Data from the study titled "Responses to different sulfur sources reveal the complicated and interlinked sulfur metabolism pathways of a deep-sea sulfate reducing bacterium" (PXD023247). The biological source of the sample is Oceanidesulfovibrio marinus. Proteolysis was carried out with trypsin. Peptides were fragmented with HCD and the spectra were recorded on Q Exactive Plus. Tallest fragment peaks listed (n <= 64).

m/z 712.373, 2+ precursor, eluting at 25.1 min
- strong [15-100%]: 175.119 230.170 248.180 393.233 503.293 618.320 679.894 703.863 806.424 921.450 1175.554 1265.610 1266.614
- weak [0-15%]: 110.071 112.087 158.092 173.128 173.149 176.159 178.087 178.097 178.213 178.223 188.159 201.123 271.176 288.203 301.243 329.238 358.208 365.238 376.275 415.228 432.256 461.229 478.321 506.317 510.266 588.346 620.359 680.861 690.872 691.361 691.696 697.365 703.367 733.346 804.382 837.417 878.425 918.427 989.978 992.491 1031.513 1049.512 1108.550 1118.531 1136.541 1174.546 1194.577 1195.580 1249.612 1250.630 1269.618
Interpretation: [TMT6plex]-YLNADDAGSIR
Probability: 0.99
Lower-ranked matches: nothing close
Modifications: a TMT 6/10/11-plex tag on the N-terminus | Formula: C58[13C]4H99N16[15N]O21 | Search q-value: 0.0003 | Measured neutral mass: 1422.731 Da | Peptide ends: one end was not made by the enzyme
What each peak is:
ion	m/z
y1	175.119
y2	288.203
y4	432.256
y5	503.293
y6	618.320
y7	733.346
y8	804.382
y9	918.427
y10	1031.513
b1	393.233
b2	506.317
b3	620.359
b5	806.424
b6	921.450
b7	992.491
b8	1049.512
b9	1136.541
y1-NH3	158.092
y2-NH3	271.176
y3-NH3	358.208
y4-NH3	415.228
b9-H2O	1118.531
a1	365.238
a2	478.321
a9	1108.550
precursor-H2O(2+)	703.367
precursor-NH3(2+)	703.863
internal SI-CO	173.128
internal SI	201.123
imm. R-NH3	112.087
tag ion	230.170